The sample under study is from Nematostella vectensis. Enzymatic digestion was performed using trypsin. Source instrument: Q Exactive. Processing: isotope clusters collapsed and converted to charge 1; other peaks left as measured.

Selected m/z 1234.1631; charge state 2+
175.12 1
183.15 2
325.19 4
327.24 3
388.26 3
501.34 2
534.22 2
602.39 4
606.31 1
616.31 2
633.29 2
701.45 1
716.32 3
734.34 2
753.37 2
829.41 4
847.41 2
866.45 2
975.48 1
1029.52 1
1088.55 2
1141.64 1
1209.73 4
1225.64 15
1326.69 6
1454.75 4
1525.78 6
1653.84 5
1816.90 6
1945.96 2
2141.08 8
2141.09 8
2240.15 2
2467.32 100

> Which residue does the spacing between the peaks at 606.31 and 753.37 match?
The gap comes to 147.06. The residue that fits is phenylalanine (F), residue mass 147.07.

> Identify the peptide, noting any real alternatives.
KVVPVQYQAQTPVYLFATAGMR
Reliability: 0.99

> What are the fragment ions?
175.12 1 y(1)
183.15 2 ?
325.19 4 int(PVQ)
327.24 3 b(3)
388.26 3 ?
501.34 2 ?
534.22 2 ?
602.39 4 ?
606.31 1 y(6)
616.31 2 int(PVQYQ)
633.29 2 ?
701.45 1 ?
716.32 3 ?
734.34 2 ?
753.37 2 y(7)
829.41 4 ?
847.41 2 ?
866.45 2 y(8)
975.48 1 ?
1029.52 1 y(9)
1088.55 2 ?
1141.64 1 b(10)
1209.73 4 ?
1225.64 15 y(11)
1326.69 6 y(12)
1454.75 4 y(13)
1525.78 6 y(14)
1653.84 5 y(15)
1816.90 6 y(16)
1945.96 2 ?
2141.08 8 y(19)
2141.09 8 ?
2240.15 2 y(20)
2467.32 100 prec

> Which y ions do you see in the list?
y1, y6, y7, y8, y9, y11, y12, y13, y14, y15, y16, y19 and y20.

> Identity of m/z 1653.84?
The signal at m/z 1653.84 corresponds to y(15), namely the last 15 residues (QAQTPVYLFATAGMR), charge 1+.

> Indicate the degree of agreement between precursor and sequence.
The mass error is +0.9 ppm, as the calculated m/z is 1234.1619.

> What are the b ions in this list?
b3 and b10.